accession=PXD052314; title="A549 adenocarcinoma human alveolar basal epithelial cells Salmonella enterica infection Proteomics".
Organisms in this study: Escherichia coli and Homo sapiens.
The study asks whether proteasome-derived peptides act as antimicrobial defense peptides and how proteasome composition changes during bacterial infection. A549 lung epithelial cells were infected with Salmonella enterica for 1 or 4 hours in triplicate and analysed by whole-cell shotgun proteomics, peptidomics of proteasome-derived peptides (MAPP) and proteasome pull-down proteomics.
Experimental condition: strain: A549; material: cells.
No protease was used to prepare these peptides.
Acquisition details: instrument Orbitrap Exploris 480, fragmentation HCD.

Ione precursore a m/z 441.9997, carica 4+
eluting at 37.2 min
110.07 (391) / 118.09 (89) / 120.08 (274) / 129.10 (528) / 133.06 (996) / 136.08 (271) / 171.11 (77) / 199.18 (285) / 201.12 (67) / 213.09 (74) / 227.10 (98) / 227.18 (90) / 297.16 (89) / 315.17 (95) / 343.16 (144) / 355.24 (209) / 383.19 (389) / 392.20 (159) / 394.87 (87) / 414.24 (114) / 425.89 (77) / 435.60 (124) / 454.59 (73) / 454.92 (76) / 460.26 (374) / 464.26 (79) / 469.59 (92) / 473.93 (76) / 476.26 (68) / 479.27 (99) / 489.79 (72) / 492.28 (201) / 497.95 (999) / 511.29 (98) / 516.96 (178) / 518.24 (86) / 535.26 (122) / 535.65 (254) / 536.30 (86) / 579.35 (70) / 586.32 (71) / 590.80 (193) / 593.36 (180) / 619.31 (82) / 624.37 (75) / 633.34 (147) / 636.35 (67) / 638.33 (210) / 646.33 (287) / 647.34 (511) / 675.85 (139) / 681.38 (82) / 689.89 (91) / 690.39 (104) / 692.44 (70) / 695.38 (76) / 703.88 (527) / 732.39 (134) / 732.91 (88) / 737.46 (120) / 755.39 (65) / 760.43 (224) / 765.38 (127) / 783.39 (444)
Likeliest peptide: MTREKHPDGKILIIGG
Confidence: very strong
Alternative assignments: -
Mods: none | Formula: C77H133N23O22S | Calculated mass: 1763.9716 Da | Bond coverage: 8 of 15 | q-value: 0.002 | Precursor neutral mass: 1763.970 Da | Residues whose order the peaks leave open: M1-E4, P7-K10
Assigned peaks:
y2 +GG	133.06
y12²⁺	624.37
b4	518.24
b5 +K	646.33
b6 +H	783.39
b6²⁺	392.20
b10²⁺	590.80
b11²⁺ +I	647.34
b12²⁺ +L	703.88
b12³⁺	469.59
b13²⁺ +I	760.43
b6-H2O	765.38
b6-H2O²⁺	383.19
b11-H2O²⁺	638.33
b12-NH3²⁺	695.38
a6	755.39
int. IG	171.11
int. IL-CO	199.18
int. PD	213.09
int. IL	227.18
int. PDGKI	511.29
immonium H	110.07